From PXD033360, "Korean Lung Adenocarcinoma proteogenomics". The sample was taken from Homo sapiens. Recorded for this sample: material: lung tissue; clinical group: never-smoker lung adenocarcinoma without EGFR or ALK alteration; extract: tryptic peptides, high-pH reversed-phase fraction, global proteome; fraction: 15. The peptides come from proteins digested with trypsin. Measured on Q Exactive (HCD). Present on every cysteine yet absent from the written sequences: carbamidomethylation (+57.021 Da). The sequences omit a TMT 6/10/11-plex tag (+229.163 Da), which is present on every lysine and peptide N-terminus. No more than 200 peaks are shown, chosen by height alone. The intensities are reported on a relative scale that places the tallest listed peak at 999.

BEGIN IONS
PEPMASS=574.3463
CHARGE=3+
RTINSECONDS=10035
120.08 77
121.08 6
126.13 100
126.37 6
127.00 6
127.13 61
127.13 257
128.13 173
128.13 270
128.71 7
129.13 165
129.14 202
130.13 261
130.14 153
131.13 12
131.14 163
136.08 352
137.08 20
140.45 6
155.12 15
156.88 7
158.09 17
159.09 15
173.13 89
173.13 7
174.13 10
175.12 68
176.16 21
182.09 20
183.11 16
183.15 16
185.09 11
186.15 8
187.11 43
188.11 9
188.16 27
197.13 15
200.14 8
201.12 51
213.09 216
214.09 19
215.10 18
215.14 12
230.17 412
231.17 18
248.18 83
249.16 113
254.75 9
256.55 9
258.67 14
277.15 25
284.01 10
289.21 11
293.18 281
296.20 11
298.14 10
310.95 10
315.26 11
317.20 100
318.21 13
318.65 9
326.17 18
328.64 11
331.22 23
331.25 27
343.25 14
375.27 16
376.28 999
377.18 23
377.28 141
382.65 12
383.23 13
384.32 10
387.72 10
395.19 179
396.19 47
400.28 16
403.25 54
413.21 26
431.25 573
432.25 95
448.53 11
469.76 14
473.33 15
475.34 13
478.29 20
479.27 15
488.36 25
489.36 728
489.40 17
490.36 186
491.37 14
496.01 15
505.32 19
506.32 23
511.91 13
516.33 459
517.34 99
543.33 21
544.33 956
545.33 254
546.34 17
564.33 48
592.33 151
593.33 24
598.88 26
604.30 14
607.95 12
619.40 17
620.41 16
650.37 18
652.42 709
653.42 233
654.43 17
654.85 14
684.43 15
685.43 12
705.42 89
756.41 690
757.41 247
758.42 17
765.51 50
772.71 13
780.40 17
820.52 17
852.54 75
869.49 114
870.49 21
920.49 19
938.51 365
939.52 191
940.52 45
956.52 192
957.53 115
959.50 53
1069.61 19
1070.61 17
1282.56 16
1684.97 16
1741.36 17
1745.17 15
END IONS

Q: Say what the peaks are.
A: 126.13: reporter | 127.13: reporter | 127.13: reporter | 128.13: reporter | 128.13: reporter | 129.13: reporter | 129.14: reporter | 130.13: reporter | 130.14: reporter | 131.13: reporter | 131.14: reporter | 136.08: immonium Y | 137.08: immonium Y 13C | 173.13: internal LS-CO | 174.13: internal LS-CO 13C | 183.11: internal LS-H2O | 185.09: internal PD-CO | 201.12: internal LS | 213.09: internal PD | 214.09: internal PD 13C | 230.17: whole tag | 231.17: whole tag 13C | 249.16: internal IY-CO | 277.15: internal IY | 289.21: a1 | 317.20: b1 | 318.21: b1 13C | 326.17: internal IPD | 376.28: y1 | 377.28: y1 13C | 403.25: a2 | 413.21: internal PDLS | 431.25: b2 | 432.25: b2 13C | 489.36: y2 | 490.36: y2 13C | 491.37: y2 13C2 | 516.33: a3 | 517.34: a3 13C | 544.33: b3 | 545.33: b3 13C | 546.34: b3 13C2 | 652.42: y3 | 653.42: y3 13C | 654.43: y3 13C2 | 756.41: b5 | 757.41: b5 13C | 758.42: b5 13C2 | 765.51: y4 | 852.54: y5 | 869.49: b6 | 870.49: b6 13C | 938.51: b7-H2O | 939.52: b7-H2O 13C | 940.52: b7-H2O 13C2 | 956.52: b7 | 957.53: b7 13C | 1069.61: b8 | 1070.61: b8 13C

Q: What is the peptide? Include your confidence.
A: SNIPDLSIYLK (0.99)

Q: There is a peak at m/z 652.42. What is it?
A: mz=652.42; ion=y3; description=the last 3 residues (YLK), charge 1+

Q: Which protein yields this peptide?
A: E3 ubiquitin-protein ligase CBL-B (CBLB, Q13191), residues 755 to 765.

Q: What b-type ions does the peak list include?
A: b1, b2, b3, b5, b6, b7 and b8.

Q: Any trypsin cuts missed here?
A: No, none.